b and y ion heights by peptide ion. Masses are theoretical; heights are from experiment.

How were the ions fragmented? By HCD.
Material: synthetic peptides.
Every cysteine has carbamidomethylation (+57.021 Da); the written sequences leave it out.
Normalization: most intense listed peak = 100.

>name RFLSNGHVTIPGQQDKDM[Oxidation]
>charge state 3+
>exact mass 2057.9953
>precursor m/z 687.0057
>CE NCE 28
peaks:
166.053; 15% [y1]
281.080; 4% [y2]
406.712; 71% [b7^2]
409.175; 7% [y3]
456.246; 46% [b8^2]
467.700; 43% [y8^2]
506.770; 90% [b9^2]
524.202; 5% [y4]
563.312; 24% [b10^2]
652.261; 5% [y5]
675.357; 18% [b6]
780.319; 2% [y6]
812.416; 15% [b7]
837.341; 7% [y7]
934.393; 100% [y8]
1012.532; 2% [b9]
1047.478; 5% [y9]
1125.616; 13% [b10]
1148.525; 10% [y10]
1247.594; 2% [y11]

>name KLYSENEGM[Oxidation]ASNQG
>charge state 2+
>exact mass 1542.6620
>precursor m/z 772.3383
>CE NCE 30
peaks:
204.098; 83% [y2]
242.186; 21% [b2]
318.141; 52% [y3]
405.173; 19% [y4]
405.250; 54% [b3]
432.709; 2% [b7^2]
461.219; 10% [b8^2]
476.210; 20% [y5]
492.282; 15% [b4]
534.737; 42% [b9^2]
570.255; 22% [b10^2]
613.772; 16% [b11^2]
621.324; 33% [b5]
623.245; 9% [y6]
670.793; 26% [b12^2]
680.267; 15% [y7]
734.822; 100% [b13^2]
809.309; 4% [y8]
864.410; 48% [b7]
921.431; 26% [b8]
923.352; 6% [y9]
1068.467; 56% [b9]
1139.504; 62% [b10]
1226.536; 40% [b11]
1302.490; 2% [y12]
1340.579; 17% [b12]

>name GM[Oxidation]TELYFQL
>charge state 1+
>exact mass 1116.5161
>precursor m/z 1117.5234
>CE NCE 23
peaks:
260.160; 11% [y2]
407.229; 9% [y3]
435.154; 10% [b4]
548.238; 32% [b5]
570.292; 30% [y4]
683.376; 16% [y5]
711.302; 86% [b6]
858.370; 100% [b7]
913.467; 5% [y7]
986.429; 86% [b8]

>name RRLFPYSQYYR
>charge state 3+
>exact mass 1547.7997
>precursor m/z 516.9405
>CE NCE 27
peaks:
157.108; 9% [b2^2]
175.119; 58% [y1]
213.650; 10% [b3^2]
287.185; 34% [b4^2]
335.711; 8% [b5^2]
338.182; 7% [y2]
358.672; 6% [y5^2]
417.243; 19% [b6^2]
460.759; 12% [b7^2]
488.730; 22% [y7^2]
501.246; 41% [y3]
524.788; 65% [b8^2]
606.320; 86% [b9^2]
629.304; 32% [y4]
687.851; 55% [b10^2]
696.857; 29% [y10^2]
716.336; 100% [y5]
879.400; 29% [y6]
976.452; 36% [y7]

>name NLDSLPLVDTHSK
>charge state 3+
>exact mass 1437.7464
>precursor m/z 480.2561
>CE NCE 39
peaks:
147.113; 66% [y1]
228.134; 43% [b2]
234.145; 39% [y2]
236.629; 2% [y4^2]
294.143; 4% [y5^2]
343.161; 12% [b3]
343.677; 4% [y6^2]
371.204; 47% [y3]
430.193; 15% [b4]
448.745; 59% [y8^2]
472.251; 64% [y4]
543.277; 8% [b5]
587.278; 70% [y5]
640.330; 3% [b6]
686.347; 100% [y6]
799.431; 45% [y7]
896.484; 65% [y8]

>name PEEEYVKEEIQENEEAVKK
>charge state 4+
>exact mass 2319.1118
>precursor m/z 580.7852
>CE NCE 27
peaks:
147.113; 55% [y1]
227.103; 38% [b2]
275.208; 29% [y2]
356.145; 34% [b3]
374.276; 13% [y3]
409.224; 44% [y7^2]
445.313; 47% [y4]
473.746; 17% [y8^2]
485.188; 23% [b4]
537.775; 20% [y9^2]
567.253; 100% [b9^2]
574.356; 75% [y5]
594.317; 16% [y10^2]
623.796; 48% [b10^2]
648.251; 37% [b5]
658.838; 25% [y11^2]
687.825; 41% [b11^2]
698.679; 33% [y17^3]
703.398; 47% [y6]
723.360; 39% [y12^2]
741.694; 47% [y18^3]
747.320; 88% [b6]
752.346; 43% [b12^2]
787.407; 20% [y13^2]
809.368; 32% [b13^2]
817.441; 41% [y7]
873.889; 20% [b14^2]
946.484; 37% [y8]

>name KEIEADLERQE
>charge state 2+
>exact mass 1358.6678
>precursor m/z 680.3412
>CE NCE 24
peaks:
148.060; 3% [y1]
258.145; 27% [b2]
276.119; 11% [y2]
371.229; 47% [b3]
432.220; 27% [y3]
500.271; 29% [b4]
542.785; 17% [b9^2]
551.772; 5% [y9^2]
561.263; 20% [y4]
571.309; 25% [b5]
606.815; 48% [b10^2]
674.347; 72% [y5]
686.336; 47% [b6]
789.374; 50% [y6]
799.420; 9% [b7]
860.411; 77% [y7]
928.462; 14% [b8]
989.453; 72% [y8]
1084.563; 11% [b9]
1102.537; 100% [y9]
1231.580; 66% [y10]